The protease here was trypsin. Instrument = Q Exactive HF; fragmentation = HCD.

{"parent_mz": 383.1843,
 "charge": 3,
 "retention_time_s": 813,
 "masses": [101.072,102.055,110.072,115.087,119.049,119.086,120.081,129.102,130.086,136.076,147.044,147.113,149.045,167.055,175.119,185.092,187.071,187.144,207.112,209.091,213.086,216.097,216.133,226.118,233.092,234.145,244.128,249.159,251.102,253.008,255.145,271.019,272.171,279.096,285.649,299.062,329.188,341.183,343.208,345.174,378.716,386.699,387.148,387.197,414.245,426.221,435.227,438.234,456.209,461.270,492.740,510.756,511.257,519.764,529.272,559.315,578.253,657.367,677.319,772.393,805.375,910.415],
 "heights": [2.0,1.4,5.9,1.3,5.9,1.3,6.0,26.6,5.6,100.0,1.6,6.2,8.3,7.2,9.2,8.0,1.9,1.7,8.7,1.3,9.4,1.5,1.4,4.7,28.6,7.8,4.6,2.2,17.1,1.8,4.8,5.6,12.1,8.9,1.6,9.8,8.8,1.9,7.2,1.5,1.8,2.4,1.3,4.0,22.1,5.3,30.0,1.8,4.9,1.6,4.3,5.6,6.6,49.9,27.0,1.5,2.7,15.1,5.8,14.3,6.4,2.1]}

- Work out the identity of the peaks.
  175.12 (y1); 272.17 (y2); 343.21 (y3); 414.25 (y4); 529.27 (y5); 657.37 (y6); 329.19 (y6^2+); 772.39 (y7); 386.70 (y7^2+); 435.23 (y8^2+); 492.74 (y9^2+); 279.10 (b2); 255.15 (y2-NH3); 511.26 (y5-H2O); 426.22 (y8-H2O^2+); 251.10 (a2); 185.09 (internal-DP-CO); 187.07 (internal-DA); 213.09 (internal-DP); 216.13 (internal-DK-CO); 244.13 (internal-DK); 341.18 (internal-PDK); 456.21 (internal-DPDK); 136.08 (immonium Y)

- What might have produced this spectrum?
  YDPDKDAAPR (confidence 99%)

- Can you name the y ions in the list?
  y1, y2, y3, y4, y5, y6, y7, y8 and y9.

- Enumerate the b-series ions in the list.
  b2.